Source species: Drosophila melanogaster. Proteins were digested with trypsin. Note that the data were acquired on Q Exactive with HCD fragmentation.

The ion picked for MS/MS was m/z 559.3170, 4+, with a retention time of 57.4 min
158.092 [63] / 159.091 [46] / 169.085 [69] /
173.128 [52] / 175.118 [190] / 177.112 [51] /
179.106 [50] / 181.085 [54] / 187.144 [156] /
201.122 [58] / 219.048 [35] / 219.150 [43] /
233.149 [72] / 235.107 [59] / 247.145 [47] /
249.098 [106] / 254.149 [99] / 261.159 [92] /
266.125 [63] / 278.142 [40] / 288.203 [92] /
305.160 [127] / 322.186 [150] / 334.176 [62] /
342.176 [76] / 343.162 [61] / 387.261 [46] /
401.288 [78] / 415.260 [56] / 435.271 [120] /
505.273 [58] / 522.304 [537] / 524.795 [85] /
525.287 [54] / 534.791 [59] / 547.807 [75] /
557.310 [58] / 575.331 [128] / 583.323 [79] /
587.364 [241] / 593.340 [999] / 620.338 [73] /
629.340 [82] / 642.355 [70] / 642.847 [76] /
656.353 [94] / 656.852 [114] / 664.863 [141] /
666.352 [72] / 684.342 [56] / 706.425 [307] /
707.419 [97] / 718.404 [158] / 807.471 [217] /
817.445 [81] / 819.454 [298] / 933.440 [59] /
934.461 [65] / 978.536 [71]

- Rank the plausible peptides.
  QHVNKQLFVYAVTIASLFR - almost certain

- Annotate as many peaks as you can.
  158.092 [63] y1-NH3 / 159.091 [46] ? / 169.085 [69] ? /
173.128 [52] internal VT-CO / 175.118 [190] y1 / 177.112 [51] ? /
179.106 [50] ? / 181.085 [54] ? / 187.144 [156] ? /
201.122 [58] internal VT / 219.048 [35] ? / 219.150 [43] internal FV-CO /
233.149 [72] ? / 235.107 [59] internal YA / 247.145 [47] internal FV /
249.098 [106] b2-NH3 / 254.149 [99] ? / 261.159 [92] internal LF /
266.125 [63] b2 / 278.142 [40] ? / 288.203 [92] ? /
305.160 [127] y2-NH3 / 322.186 [150] y2 / 334.176 [62] internal VYA /
342.176 [76] ? / 343.162 [61] ? / 387.261 [46] ? /
401.288 [78] ? / 415.260 [56] ? / 435.271 [120] y3 /
505.273 [58] y4-NH3 / 522.304 [537] y4 / 524.795 [85] ? /
525.287 [54] ? / 534.791 [59] ? / 547.807 [75] b9++ /
557.310 [58] ? / 575.331 [128] y5-H2O / 583.323 [79] ? /
587.364 [241] ? / 593.340 [999] y5 / 620.338 [73] b10-H2O++ /
629.340 [82] b10++ / 642.355 [70] ? / 642.847 [76] ? /
656.353 [94] b11-NH3++ / 656.852 [114] b11-NH3++ isotope / 664.863 [141] b11++ /
666.352 [72] ? / 684.342 [56] ? / 706.425 [307] y6 /
707.419 [97] ? / 718.404 [158] ? / 807.471 [217] y7 /
817.445 [81] ? / 819.454 [298] ? / 933.440 [59] ? /
934.461 [65] ? / 978.536 [71] ?